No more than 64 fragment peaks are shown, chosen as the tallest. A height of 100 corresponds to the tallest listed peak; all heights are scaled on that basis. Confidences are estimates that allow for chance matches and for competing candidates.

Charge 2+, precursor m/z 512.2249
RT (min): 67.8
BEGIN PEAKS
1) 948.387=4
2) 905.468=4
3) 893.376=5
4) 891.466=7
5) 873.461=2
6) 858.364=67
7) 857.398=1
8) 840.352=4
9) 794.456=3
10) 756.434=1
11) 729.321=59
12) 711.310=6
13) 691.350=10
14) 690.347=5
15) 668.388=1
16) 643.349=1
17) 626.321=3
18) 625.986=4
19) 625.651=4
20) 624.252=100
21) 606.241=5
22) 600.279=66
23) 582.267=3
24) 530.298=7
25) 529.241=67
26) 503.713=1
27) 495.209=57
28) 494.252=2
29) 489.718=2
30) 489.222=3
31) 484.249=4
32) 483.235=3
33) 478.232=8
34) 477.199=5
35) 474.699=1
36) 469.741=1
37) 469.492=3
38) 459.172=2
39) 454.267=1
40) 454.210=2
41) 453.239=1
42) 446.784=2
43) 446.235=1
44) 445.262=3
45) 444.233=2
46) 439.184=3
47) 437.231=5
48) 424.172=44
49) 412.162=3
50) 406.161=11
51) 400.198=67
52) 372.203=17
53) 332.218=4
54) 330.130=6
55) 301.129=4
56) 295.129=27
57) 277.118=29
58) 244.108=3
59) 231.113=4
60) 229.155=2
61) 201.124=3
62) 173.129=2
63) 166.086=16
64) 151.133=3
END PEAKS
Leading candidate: GWGVEAEEF, probability 99%
Molecular formula: C47H62N10O16
Theoretical neutral mass: 1022.4345 Da
Intensity explained: 84%
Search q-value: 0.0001
Protein match: ATPase GET3 (GET3, O43681)
Residues: 7-15
Observed mass: 1022.435 Da
Fragment annotation: 166.086 is y1, 244.108 is b2, 277.118 is y2-H2O, 295.129 is y2, 301.129 is b3, 330.130 is int(EAE), 372.203 is a4, 400.198 is b4, 406.161 is y3-H2O, 424.172 is y3, 459.172 is int(EAEE), 477.199 is y4-H2O, 495.209 is y4, 503.713 is p-NH3²⁺, 529.241 is b5, 582.267 is b6-H2O, 600.279 is b6, 606.241 is y5-H2O, 624.252 is y5, 711.310 is b7-H2O, 729.321 is b7, 840.352 is b8-H2O, 858.364 is b8

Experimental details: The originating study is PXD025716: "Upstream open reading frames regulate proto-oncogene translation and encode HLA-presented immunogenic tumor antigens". Source species: Homo sapiens. Experimental condition: material: CD34-enriched hematopoietic progenitor cells from mobilized blood; clinical group: benign (no hematological malignancy); extract: HLA class I peptides (W6/32 immunoaffinity); method: nano-LC-MS/MS, Orbitrap Fusion Lumos, CID, positive. No enzymatic digestion preceded the measurement of these peptides. These are CID spectra.